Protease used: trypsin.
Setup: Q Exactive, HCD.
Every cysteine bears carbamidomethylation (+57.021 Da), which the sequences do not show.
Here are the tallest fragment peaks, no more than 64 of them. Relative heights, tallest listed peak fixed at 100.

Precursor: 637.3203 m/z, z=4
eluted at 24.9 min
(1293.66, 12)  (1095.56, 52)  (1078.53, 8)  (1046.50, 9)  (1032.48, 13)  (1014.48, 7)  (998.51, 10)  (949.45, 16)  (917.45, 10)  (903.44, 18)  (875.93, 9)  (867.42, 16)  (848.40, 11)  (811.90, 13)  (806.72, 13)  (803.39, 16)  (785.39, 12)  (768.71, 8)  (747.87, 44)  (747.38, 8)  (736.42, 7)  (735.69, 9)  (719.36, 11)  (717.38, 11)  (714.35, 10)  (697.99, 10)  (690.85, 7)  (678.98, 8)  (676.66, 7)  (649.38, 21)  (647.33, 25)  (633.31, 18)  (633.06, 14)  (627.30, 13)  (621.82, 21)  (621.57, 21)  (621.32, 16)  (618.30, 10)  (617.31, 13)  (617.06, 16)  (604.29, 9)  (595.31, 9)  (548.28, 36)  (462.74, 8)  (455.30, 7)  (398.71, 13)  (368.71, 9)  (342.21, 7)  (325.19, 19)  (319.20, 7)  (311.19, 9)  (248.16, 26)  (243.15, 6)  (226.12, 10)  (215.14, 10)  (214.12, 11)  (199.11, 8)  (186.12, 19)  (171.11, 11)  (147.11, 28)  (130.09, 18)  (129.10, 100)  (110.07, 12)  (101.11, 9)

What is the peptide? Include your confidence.
KNVLGHM[+15.9949]QQGGSPTPFDRNFATK
Assignment confidence: 99%

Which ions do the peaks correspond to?
147.11 → y1+ +K
248.16 → y2+ +T
319.20 → y3+ +A
368.71 → y6++ +RNF
998.51 → y8+ +FD
1095.56 → y9+ +P
548.28 → y9++
1293.66 → y11+ +PT
647.33 → y11++
690.85 → y12++ +S
719.36 → y13++ +G
747.87 → y14++ +G
811.90 → y15++ +Q
875.93 → y16++ +Q
949.45 → y17++ +M[+15.9949]
678.98 → y18+++ +H
697.99 → y19+++ +G
735.69 → y20+++ +L
768.71 → y21+++ +V
806.72 → y22+++ +N
243.15 → b2+ +KN
342.21 → b3+ +V
455.30 → b4+ +L
649.38 → b6+ +GH
325.19 → b6++
398.71 → b7++ +M[+15.9949]
462.74 → b8++ +Q
627.30 → b12++
604.29 → b17+++
129.10 → y1-H2O+
130.09 → y1-NH3+
1078.53 → y9-NH3+
803.39 → y15-NH3++
867.42 → y16-NH3++
917.45 → y17-CH4SO++
226.12 → b2-NH3+
618.30 → b12-H2O++
1032.48 → b19-NH3++
101.11 → a1+
621.32 → precursor-CH4SO++++
633.06 → precursor-NH3++++
171.11 → internal LG
186.12 → internal NV-CO
199.11 → internal PT
214.12 → internal NV
714.35 → internal PTPFDR
110.07 → H immonium
621.57 → precursor-CH4SO++++ isotope
621.82 → precursor-CH4SO++++ 2nd isotope
633.31 → precursor-NH3++++ isotope

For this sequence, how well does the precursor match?
The m/z calculates to 637.3197, so the error is +1.0 ppm.

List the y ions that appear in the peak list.
y1, y2, y3, y6, y8, y9, y11, y12, y13, y14, y15, y16, y17, y18, y19, y20, y21 and y22.

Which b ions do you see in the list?
b2, b3, b4, b6, b7, b8, b12 and b17.

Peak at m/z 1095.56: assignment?
The peak at m/z 1095.56 is assigned to y9+, which represents the last 9 residues (PFDRNFATK), charge 1+.